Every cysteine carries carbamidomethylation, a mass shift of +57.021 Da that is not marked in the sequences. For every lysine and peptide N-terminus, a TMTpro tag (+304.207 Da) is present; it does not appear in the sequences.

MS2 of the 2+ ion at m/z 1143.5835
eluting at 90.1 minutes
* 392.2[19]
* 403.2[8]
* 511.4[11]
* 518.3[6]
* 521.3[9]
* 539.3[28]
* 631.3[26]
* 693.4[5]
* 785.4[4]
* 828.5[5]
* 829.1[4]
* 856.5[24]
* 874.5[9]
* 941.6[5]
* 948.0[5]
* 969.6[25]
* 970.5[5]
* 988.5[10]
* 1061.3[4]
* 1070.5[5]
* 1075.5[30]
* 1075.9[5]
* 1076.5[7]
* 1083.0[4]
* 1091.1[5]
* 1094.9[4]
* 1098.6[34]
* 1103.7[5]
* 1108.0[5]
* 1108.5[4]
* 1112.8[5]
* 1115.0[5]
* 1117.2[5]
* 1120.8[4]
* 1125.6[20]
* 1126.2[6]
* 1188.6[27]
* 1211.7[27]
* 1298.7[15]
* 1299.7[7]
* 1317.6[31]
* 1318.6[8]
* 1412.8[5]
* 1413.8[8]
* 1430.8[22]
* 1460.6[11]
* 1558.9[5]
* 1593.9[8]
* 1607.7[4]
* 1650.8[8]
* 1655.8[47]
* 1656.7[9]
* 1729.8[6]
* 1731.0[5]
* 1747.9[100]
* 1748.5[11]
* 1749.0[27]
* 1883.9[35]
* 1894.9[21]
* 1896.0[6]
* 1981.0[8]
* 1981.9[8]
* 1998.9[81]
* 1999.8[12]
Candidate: SFPGYLELSNQDLDDLR
Match confidence: 99%
Not ruled out: none
PTMs: only the fixed ones | Calculated mass: 2285.1500 Da | Precursor error: +1.1 ppm | Protein: Cysteine--tRNA ligase (cysS, A0A291QB06) | Position in protein: 155-171 | Observed mass: 2285.152 Da | Stretches of unproven order: Q11-D12, L16-R17
Matched peaks: y3 = 403.2 | y4 = 518.3 | y5 = 631.3 | y7 = 874.5 | y8 = 988.5 | y9 = 1075.5 | y10 = 1188.6 | y11 = 1317.6 | y12 = 1430.8 | y13 = 1593.9 | y14 = 1650.8 | y15 = 1747.9 | y16 = 1894.9 | y16²⁺ = 948.0 | b1 = 392.2 | b2 = 539.3 | b4 = 693.4 | b5 = 856.5 | b6 = 969.6 | b7 = 1098.6 | b8 = 1211.7 | b9 = 1298.7 | b10 = 1412.8 | b12 = 1655.8 | b14 = 1883.9 | b15 = 1998.9 | y12-NH3 = 1413.8 | y15-H2O = 1729.8 | b2-H2O = 521.3 | b15-H2O = 1981.0 | a2 = 511.4 | a5 = 828.5 | a6 = 941.6 | a7 = 1070.5 | y11+i = 1318.6 | b12+i = 1656.7 | y16+i = 1896.0 | b15+i = 1999.8

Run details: This one is from Streptomyces formicae. Enzymatic digestion was performed using trypsin. Which instrument and fragmentation? Orbitrap Eclipse and CID. Fragment masses are of low resolution, good to about 0.5 m/z.